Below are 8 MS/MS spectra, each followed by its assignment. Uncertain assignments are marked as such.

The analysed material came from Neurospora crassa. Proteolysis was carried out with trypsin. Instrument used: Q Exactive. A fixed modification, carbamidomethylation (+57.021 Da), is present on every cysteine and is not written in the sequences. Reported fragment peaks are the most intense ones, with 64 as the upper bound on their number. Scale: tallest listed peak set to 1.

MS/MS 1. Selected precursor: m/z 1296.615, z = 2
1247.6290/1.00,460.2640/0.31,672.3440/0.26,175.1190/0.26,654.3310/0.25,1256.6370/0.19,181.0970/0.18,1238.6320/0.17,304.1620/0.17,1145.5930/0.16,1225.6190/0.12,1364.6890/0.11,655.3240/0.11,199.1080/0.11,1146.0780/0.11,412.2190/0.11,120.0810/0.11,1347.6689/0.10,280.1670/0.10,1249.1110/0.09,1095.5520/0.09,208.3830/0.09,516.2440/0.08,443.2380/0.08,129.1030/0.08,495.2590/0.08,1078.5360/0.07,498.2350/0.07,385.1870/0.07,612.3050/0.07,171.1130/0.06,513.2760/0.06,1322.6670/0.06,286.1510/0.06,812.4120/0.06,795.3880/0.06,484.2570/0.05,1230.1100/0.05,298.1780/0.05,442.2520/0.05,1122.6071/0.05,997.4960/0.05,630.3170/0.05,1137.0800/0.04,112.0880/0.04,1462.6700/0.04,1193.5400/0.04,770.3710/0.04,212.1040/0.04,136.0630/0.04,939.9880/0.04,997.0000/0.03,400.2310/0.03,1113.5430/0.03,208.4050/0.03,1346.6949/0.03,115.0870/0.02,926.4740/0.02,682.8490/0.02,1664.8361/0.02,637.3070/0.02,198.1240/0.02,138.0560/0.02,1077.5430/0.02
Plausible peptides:
#1 GFPTVNTLGGWPTAPSVGT[Phospho]PDRER (0.80)
#2 GFPTVNTLGGWPTAPS[Phospho]VGTPDRER (0.10)
The site of the modification is ambiguous.
Source protein: GYF domain-containing protein (NCU09657, Q7S266) | Organism: Neurospora crassa
Marked peaks for the first candidate: y1 (175.1190) | y2 (304.1620) | y3 (460.2640) | y5 (672.3440) | y10 (1193.5400) | y13 (1462.6700) | y2-H2O (286.1510) | y3-H2O (442.2520) | y3-NH3 (443.2380) | y5-H2O (654.3310) | y10-H3PO4 (1095.5520) | y13-H3PO4 (1364.6890) | y13-H3PO4^2 (682.8490) | y19-H3PO4^2 (997.0000) | y22-H3PO4^2 (1145.5930) | b4-H2O (385.1870) | b5-H2O (484.2570) | b10-H2O (926.4740) | b11-NH3 (1113.5430) | b17-H2O (1664.8361) | precursor-H3PO4^2 (1247.6290) | int(LG) (171.1130) | int(PT-H2O) (181.0970) | int(PT) (199.1080) | int(PTV-H2O) (280.1670) | int(PTV) (298.1780) | int(PTVN) (412.2190) | int(PDRE) (498.2350) | immonium R-NH3 (112.0880) | immonium F (120.0810) | y19-H3PO4^2 M+1 (997.4960)

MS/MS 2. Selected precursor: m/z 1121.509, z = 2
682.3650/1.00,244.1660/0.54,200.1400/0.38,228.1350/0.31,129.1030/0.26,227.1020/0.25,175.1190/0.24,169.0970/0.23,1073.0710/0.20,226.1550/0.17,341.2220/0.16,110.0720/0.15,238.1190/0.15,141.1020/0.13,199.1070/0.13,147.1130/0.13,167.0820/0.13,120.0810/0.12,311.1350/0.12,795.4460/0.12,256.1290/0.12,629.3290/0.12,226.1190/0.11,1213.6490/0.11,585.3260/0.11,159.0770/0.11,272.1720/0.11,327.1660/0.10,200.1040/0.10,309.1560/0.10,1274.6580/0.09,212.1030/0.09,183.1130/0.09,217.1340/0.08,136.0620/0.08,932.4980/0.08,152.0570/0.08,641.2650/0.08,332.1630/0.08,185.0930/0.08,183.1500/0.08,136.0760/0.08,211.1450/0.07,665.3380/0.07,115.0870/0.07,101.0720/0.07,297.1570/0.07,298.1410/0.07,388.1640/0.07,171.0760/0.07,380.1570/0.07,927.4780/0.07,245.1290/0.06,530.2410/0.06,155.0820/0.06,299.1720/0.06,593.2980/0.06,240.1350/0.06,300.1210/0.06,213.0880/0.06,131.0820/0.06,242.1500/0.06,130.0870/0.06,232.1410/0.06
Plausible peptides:
#1 SASTES[Phospho]SAEVGLTEALAQADPK (0.15)
#2 SASTESS[Phospho]AEVGLTEALAQADPK (0.15)
#3 S[Phospho]ASTESSAEVGLTEALAQADPK (0.15)
#4 SAS[Phospho]TESSAEVGLTEALAQADPK (0.05)
The site of the modification is ambiguous.
Marked peaks for the first candidate: y1 (147.1130) | y2 (244.1660) | y6 (629.3290) | y12 (1213.6490) | b2 (159.0770) | y1-H2O (129.1030) | y1-NH3 (130.0870) | y2-H2O (226.1550) | y8-H2O (795.4460) | a2 (131.0820) | immonium Q (101.0720)

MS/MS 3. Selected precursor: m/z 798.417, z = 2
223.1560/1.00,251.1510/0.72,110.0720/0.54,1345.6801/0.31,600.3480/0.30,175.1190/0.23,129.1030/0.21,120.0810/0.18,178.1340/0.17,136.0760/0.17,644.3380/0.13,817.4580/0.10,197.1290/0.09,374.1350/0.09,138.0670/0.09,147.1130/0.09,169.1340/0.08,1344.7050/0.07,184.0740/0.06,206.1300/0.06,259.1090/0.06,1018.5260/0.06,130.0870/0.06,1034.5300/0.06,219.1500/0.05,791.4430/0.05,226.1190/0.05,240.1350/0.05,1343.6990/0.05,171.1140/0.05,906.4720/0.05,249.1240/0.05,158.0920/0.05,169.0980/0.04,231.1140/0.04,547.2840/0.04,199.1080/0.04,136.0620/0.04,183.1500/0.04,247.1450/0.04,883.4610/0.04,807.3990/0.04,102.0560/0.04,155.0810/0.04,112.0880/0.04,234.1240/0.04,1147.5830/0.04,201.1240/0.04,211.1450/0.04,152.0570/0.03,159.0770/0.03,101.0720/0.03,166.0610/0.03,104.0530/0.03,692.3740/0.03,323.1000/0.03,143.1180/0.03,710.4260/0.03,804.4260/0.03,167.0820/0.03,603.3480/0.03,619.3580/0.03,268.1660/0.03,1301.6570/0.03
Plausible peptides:
#1 HLPTESNPTPALYR (0.90)
Chemical formula: C71H110N20O22 | Calculated mass: 1594.8104 Da | Source protein: 60S ribosomal protein L20 (NCU08389, V5IQT8) | Organism: Neurospora crassa
Marked peaks: y1 (175.1190) | y5 (619.3580) | y7 (817.4580) | y9 (1018.5260) | y10 (1147.5830) | y12 (1345.6801) | b2 (251.1510) | y1-NH3 (158.0920) | a2 (223.1560) | int(PA) (169.0980) | int(PT-CO) (171.1140) | int(LP-CO) (183.1500) | int(PT) (199.1080) | int(LP) (211.1450) | immonium E (102.0560) | immonium H (110.0720) | immonium R-NH3 (112.0880) | immonium Y (136.0760)

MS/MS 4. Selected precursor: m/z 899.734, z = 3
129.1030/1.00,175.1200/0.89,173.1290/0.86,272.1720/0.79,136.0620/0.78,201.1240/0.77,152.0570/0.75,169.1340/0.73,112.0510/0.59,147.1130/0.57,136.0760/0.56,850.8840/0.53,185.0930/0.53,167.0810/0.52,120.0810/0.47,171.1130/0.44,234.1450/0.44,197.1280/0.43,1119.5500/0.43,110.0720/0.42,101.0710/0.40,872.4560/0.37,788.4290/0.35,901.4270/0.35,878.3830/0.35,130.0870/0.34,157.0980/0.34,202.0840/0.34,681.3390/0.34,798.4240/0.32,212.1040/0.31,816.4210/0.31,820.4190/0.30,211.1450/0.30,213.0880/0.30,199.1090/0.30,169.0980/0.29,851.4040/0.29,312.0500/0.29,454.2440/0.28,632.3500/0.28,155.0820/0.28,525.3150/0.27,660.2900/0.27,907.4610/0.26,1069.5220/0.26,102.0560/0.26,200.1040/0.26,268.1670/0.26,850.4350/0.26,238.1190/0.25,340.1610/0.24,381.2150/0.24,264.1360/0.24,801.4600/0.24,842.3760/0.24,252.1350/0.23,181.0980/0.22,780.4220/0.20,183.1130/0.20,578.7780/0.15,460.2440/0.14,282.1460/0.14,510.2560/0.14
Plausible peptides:
#1 RES[Phospho]VSASVPPSAGPDSADSPNVEFSK (0.20)
#2 RESVSASVPPS[Phospho]AGPDSADSPNVEFSK (0.20)
#3 RESVSAS[Phospho]VPPSAGPDSADSPNVEFSK (0.20)
#4 RESVS[Phospho]ASVPPSAGPDSADSPNVEFSK (0.10)
The site of the modification is ambiguous.
Marked peaks for the first candidate: y1 (147.1130) | y2 (234.1450) | y3 (381.2150) | y4 (510.2560) | y7 (820.4190) | y8 (907.4610) | y18^2 (901.4270) | y1-H2O (129.1030) | y1-NH3 (130.0870) | b4-H3PO4 (454.2440) | b8-H3PO4 (798.4240) | b8-H2O (878.3830) | immonium E (102.0560) | immonium F (120.0810)

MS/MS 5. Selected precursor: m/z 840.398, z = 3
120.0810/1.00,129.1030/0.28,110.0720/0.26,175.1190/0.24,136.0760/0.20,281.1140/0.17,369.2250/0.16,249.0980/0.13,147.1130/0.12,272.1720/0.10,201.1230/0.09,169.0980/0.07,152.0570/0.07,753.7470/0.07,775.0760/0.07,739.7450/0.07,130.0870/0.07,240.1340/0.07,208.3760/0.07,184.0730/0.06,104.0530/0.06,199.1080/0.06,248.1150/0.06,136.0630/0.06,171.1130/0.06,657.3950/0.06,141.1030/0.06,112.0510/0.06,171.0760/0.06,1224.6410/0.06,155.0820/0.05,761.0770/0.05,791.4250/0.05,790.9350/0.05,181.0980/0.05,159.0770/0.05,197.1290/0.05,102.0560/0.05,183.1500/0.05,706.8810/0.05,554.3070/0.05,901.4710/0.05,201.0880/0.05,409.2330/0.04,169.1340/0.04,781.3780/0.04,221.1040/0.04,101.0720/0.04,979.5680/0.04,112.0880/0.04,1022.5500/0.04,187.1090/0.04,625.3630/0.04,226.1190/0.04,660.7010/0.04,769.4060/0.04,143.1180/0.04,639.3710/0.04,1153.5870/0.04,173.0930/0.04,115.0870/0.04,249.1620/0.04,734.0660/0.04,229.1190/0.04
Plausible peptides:
#1 S[Phospho]TPTASSAGGIDAVAMCNILLHPR (0.45)
#2 ST[Phospho]PTASSAGGIDAVAMCNILLHPR (0.25)
#3 STPTAS[Phospho]SAGGIDAVAMCNILLHPR (0.05)
#4 STPTASS[Phospho]AGGIDAVAMCNILLHPR (0.05)
The site of the modification is ambiguous.
Source protein: ADP-ribose pyrophosphatase (NCU08568, Q7SB27) | Organism: Neurospora crassa
Marked peaks for the first candidate: y1 (175.1190) | y2 (272.1720) | y3 (409.2330) | y8 (1022.5500) | y9 (1153.5870) | y10 (1224.6410) | b2-H3PO4 (171.0760) | immonium M (104.0530) | immonium H (110.0720) | immonium R-NH3 (112.0880)

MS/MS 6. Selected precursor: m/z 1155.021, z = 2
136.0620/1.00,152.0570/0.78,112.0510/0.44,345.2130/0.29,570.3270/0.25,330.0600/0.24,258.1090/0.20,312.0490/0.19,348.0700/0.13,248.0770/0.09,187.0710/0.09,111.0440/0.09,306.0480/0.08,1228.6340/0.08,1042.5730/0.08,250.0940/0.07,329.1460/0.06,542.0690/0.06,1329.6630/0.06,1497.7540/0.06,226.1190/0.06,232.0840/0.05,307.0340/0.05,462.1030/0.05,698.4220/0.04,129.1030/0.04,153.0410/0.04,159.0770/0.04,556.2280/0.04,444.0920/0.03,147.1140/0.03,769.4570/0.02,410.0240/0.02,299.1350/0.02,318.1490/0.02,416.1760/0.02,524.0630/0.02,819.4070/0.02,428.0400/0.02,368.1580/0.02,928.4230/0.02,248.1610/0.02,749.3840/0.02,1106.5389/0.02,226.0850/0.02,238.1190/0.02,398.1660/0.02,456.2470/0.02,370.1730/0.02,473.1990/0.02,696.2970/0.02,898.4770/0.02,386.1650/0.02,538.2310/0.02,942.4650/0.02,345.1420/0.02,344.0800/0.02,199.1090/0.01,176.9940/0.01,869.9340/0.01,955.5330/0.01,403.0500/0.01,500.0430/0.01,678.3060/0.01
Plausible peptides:
#1 DAAASGTAS[Phospho]PATGESGEAKPQPTK (0.90)
#2 DAAASGT[Phospho]ASPATGESGEAKPQPTK (0.05)
The site of the modification is ambiguous.
Chemical formula: C91H150N27O41P | Calculated mass: 2308.0220 Da | Source protein: Ribosome maturation protein SDO1 (NCU00476, Q7RXW9) | Organism: Neurospora crassa
Marked peaks for the first candidate: y1 (147.1140) | y2 (248.1610) | y3 (345.2130) | y5 (570.3270) | y6 (698.4220) | y7 (769.4570) | y9 (955.5330) | y12 (1228.6340) | y13 (1329.6630) | y15 (1497.7540) | y15^2 (749.3840) | b2 (187.0710) | b3 (258.1090) | b4 (329.1460) | b5 (416.1760) | b6 (473.1990) | y1-H2O (129.1030) | y4-NH3 (456.2470) | y17-H3PO4^2 (819.4070) | y18-H3PO4^2 (869.9340) | b5-H2O (398.1660) | a2 (159.0770) | int(SGEA) (345.1420)

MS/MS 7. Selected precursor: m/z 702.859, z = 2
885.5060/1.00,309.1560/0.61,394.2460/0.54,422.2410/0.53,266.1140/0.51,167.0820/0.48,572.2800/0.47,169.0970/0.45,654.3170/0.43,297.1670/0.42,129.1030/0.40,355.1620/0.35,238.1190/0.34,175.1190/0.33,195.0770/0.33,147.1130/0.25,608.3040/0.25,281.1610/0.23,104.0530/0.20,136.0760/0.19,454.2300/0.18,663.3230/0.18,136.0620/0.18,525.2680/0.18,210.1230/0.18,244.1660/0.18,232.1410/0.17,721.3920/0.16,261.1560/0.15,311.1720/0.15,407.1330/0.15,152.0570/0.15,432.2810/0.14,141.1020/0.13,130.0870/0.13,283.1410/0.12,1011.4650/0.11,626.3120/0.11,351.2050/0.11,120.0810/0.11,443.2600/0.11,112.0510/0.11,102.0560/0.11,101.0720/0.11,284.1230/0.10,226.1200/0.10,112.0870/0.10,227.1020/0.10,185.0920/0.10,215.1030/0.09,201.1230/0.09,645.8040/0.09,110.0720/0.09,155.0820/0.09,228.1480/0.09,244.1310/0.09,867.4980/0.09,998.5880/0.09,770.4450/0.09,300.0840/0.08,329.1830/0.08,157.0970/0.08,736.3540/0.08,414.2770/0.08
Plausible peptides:
#1 AS[Phospho]PAIPEQVATIK (0.90)
Chemical formula: C59H102N15O22P | Calculated mass: 1403.7061 Da | Source protein: GTP binding protein (bud4, U9W4W6) | Organism: Neurospora crassa
Marked peaks: y1 (147.1130) | y4 (432.2810) | y8 (885.5060) | y8^2 (443.2600) | y9 (998.5880) | b4 (407.1330) | y1-H2O (129.1030) | y1-NH3 (130.0870) | y7-H2O (770.4450) | y8-H2O (867.4980) | b3-H3PO4 (238.1190) | b4-H3PO4 (309.1560) | b5-H3PO4 (422.2410) | int(PEQ) (355.1620) | int(PEQV) (454.2300) | int(PEQVA) (525.2680) | int(PEQVAT) (626.3120) | immonium Q (101.0720) | immonium E (102.0560)

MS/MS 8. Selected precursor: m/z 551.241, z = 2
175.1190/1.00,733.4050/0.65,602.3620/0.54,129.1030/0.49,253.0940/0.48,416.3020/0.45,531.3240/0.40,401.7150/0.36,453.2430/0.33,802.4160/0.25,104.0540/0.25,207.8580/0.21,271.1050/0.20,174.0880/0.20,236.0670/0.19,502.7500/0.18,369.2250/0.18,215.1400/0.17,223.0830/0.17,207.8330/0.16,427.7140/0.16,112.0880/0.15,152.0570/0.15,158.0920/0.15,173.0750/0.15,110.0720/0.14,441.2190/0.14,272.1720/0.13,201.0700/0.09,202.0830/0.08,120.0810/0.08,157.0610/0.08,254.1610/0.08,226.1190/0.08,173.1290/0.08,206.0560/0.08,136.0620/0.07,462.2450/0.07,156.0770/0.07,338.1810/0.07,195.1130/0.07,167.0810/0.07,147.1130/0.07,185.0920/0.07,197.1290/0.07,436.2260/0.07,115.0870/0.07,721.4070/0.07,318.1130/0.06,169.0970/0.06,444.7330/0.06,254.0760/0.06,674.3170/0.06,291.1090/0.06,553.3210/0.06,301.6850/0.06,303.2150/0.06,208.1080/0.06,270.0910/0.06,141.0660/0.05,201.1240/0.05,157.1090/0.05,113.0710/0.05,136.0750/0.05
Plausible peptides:
#1 NSS[Phospho]MADLKR (0.99)
Chemical formula: C40H73N14O18PS | Calculated mass: 1100.4686 Da | Source protein: non-specific serine/threonine protein kinase (stk-30, Q7RX41) | Organism: Neurospora crassa
Marked peaks: y1 (175.1190) | y2 (303.2150) | y3 (416.3020) | y4 (531.3240) | y5 (602.3620) | y5^2 (301.6850) | y6 (733.4050) | b2 (202.0830) | y1-H2O (157.1090) | y1-NH3 (158.0920) | y7-H3PO4 (802.4160) | y7-H3PO4^2 (401.7150) | b3-H3PO4 (271.1050) | a2 (174.0880) | int(MAD) (318.1130) | immonium M (104.0540) | immonium R-NH3 (112.0880)